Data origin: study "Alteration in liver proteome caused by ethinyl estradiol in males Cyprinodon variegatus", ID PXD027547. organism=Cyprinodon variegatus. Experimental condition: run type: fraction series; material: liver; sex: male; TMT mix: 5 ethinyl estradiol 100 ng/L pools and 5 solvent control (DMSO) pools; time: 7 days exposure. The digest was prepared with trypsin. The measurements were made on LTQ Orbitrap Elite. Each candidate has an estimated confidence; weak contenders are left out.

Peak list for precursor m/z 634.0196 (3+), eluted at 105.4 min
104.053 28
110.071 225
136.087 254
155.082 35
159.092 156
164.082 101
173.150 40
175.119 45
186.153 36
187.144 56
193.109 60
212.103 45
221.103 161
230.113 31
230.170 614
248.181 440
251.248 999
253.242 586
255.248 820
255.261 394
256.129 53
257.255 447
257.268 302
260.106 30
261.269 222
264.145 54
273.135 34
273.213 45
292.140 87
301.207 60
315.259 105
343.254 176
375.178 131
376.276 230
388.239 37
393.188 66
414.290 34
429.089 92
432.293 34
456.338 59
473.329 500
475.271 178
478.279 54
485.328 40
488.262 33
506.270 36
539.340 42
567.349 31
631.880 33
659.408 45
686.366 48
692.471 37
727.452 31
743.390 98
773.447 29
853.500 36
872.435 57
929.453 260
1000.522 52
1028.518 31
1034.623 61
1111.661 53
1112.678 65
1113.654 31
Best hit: [TMT6plex]-TGSPNGEGVVNWPK[TMT6plex]
How sure: firm
Close rivals: n/a
Modified residues: a TMT 6/10/11-plex tag on the N-terminus and a TMT 6/10/11-plex tag on K14
Molecular formula: C79[13C]8H136N20[15N]2O25
Error: +6.0 ppm
Bond coverage: 11 of 13
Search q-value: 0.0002
Measured neutral mass: 1899.037 Da
Stretches of unproven order: T1-G2, P4-N5
Marked peaks: {"y1": 376.276, "y2": 473.329, "y3": 659.408, "y4": 773.447, "b2": 388.239, "b3": 475.271, "b5": 686.366, "b6": 743.390, "b7": 872.435, "b8": 929.453, "b9": 1028.518, "a9": 1000.522, "W immonium": 159.092, "tag ion": 230.170}